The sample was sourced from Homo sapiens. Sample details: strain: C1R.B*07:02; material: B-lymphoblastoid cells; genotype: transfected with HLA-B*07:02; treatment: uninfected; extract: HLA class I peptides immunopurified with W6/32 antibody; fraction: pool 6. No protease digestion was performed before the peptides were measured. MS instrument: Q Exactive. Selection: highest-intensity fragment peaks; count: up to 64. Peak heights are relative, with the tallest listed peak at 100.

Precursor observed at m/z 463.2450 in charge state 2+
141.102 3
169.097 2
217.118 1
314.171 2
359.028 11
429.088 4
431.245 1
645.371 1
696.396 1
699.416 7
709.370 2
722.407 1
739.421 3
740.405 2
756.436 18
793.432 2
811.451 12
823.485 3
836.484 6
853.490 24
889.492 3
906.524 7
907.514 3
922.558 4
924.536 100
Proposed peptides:
- M(ox)PAKPAPPT | 90%
Modified residues: oxidation on M1
Formula: C41H68N10O12S
Explained intensity: 4%
Bond coverage: 2 of 8
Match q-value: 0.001
Observed mass: 924.475 Da
Residues the ladder does not order: M1-A6, P8-T9
What each peak is: 217.118 [y2] | 314.171 [y3] | 709.370 [b7] | 645.371 [b7-CH4SO] | 431.245 [precursor-CH4SO^2+]